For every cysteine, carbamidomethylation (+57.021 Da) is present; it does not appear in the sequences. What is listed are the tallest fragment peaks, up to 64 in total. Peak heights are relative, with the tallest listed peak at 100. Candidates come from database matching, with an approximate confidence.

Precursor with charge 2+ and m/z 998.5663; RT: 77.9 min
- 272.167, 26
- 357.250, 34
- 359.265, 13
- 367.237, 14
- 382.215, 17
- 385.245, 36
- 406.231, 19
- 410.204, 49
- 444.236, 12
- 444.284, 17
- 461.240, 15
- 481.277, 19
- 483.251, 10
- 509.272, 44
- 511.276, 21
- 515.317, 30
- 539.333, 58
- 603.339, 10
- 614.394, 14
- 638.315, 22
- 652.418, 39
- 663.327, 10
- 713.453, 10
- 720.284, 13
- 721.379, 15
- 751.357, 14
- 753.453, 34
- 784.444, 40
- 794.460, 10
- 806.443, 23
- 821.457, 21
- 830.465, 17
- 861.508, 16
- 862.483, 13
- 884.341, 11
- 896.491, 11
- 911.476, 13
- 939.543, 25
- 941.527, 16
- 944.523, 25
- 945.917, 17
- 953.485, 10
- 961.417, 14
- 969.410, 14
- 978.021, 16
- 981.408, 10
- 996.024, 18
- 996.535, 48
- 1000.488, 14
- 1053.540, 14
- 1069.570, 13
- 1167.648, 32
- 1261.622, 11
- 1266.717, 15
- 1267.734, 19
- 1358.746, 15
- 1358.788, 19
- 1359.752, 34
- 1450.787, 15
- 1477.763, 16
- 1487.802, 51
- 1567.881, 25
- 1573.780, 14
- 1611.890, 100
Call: SLALPFTVVEWTLPAVPR 90%
PTMs: none; Elemental formula: C96H150N22O24; Theoretical neutral mass: 1995.1193 Da; Error: -0.6 ppm; Observed mass: 1995.118 Da; Residues whose order the peaks leave open: S1-L4, P5-T7, V9-E10, P14-V16, P17-R18
Ion assignments:
- 1611.890: y_14
- 539.333: y_5
- 652.418: y_6
- 385.245: b_4
- 753.453: y_7
- 357.250: a_4
- 1167.648: y_10
- 272.167: y_2
- 939.543: y_8
- 806.443: y_14++
- 1266.717: y_11
- 367.237: b_4-H2O

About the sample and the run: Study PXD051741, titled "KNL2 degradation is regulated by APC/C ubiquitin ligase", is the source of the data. Taxon: Arabidopsis thaliana. Sample details: extract: IgG bead affinity purification, in-gel tryptic digest. Protein digestion was performed with trypsin. Instrument | maXis.